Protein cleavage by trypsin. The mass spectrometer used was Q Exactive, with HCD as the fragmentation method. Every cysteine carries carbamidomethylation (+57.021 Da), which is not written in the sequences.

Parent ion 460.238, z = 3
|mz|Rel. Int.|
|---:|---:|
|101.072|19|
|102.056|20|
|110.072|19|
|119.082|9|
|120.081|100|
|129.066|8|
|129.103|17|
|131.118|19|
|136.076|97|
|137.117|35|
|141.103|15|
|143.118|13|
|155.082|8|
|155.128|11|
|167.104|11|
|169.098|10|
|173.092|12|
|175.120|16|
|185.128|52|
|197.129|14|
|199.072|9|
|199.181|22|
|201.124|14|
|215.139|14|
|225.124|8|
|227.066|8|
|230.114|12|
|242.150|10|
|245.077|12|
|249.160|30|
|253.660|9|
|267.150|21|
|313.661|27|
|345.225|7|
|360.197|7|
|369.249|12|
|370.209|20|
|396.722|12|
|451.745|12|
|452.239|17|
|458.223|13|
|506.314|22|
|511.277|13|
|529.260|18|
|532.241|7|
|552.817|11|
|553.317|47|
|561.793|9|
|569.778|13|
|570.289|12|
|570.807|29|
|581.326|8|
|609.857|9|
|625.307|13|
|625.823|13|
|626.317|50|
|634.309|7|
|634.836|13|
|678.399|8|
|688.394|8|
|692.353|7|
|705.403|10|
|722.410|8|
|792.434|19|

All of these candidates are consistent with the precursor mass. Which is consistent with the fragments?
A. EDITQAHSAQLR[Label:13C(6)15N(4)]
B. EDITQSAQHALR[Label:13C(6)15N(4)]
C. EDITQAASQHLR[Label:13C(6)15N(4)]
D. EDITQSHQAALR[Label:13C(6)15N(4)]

B; EDITQSAQHALR[Label:13C(6)15N(4)]. A count of matched b and y ions gives 6 for A, 9 for B, 5 for C and 7 for D.

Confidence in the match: 99%
Annotated peaks: 185.128 is y1, 369.249 is y3, 506.314 is y4, 253.660 is y4^2, 705.403 is y6, 792.434 is y7, 396.722 is y7^2, 511.277 is y9^2, 245.077 is b2, 451.745 is y8-18^2, 452.239 is y8-17^2, 227.066 is b2-18, 532.241 is b10-18^2, 102.056 is a1, 458.223 is internal-DITQ, 101.072 is imm. Q, 110.072 is imm. H